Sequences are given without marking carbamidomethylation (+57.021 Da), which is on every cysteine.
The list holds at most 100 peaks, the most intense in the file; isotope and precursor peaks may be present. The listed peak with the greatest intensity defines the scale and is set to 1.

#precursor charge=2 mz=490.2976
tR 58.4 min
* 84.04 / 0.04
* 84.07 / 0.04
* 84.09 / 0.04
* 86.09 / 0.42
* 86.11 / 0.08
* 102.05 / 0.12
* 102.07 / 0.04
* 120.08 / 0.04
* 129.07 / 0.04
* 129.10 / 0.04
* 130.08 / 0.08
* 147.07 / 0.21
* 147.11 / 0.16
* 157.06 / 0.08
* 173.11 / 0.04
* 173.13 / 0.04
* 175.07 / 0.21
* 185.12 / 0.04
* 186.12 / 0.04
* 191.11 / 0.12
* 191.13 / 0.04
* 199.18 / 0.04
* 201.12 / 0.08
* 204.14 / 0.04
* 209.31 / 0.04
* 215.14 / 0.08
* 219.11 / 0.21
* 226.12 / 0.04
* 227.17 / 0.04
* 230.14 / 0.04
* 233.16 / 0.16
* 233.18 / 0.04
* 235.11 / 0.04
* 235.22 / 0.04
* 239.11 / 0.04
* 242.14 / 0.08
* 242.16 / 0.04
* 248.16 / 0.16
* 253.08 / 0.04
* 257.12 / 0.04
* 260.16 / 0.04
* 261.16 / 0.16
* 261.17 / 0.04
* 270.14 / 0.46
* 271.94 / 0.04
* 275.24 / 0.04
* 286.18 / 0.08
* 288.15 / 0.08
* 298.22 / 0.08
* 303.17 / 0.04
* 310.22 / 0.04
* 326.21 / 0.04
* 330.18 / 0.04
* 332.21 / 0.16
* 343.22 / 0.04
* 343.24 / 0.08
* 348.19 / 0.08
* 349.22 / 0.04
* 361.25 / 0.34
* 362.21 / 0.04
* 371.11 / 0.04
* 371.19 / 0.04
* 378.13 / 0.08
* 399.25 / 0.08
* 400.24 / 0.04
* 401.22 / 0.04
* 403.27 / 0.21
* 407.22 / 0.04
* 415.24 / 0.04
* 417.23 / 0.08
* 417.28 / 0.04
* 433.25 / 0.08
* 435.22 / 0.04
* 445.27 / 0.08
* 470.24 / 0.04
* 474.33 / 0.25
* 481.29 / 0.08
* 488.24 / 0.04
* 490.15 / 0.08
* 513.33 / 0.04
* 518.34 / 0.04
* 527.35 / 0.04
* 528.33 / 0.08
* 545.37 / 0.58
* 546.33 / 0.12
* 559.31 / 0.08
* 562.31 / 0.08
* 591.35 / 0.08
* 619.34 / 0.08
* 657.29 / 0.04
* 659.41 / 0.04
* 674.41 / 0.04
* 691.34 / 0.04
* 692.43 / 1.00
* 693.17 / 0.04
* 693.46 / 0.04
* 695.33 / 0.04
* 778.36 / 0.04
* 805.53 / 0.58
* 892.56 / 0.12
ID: SSLFAILTK
Est. probability: 0.99
Chemical formula: C46H78N10O13 | Monoisotopic mass: 978.5750 Da | Precursor error: +5.8 ppm | Backbone bonds with an ion: 7 of 8 | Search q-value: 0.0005 | From protein: Superoxide dismutase [Fe] (sodB, Q9ZKE6) | Residues: 50-58 | Protein's organism: Helicobacter pylori | Order not shown by the fragments: T8-K9
Ions assigned: 692.43 (y6) | 545.37 (y5) | 805.53 (y7) | 270.14 (b3-H2O) | 86.09 (L/I immonium) | 361.25 (y3) | 474.33 (y4) | 147.07 (a2) | 175.07 (b2) | 403.27 (y7^2) | 248.16 (y2) | 261.16 (int. LF) | 892.56 (y8) | 157.06 (b2-H2O) | 215.14 (int. LT) | 481.29 (precursor-H2O^2) | 528.33 (y5-NH3) | 591.35 (a6) | 619.34 (b6) | 120.08 (F immonium) | 199.18 (int. IL-CO) | 227.17 (int. IL) | 260.16 (a3) | 435.22 (b4) | 488.24 (b5-H2O) | 527.35 (y5-H2O)

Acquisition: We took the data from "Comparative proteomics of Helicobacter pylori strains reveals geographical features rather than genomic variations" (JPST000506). Experimental condition: organism: Helicobacter pylori. The peptides result from digestion with trypsin.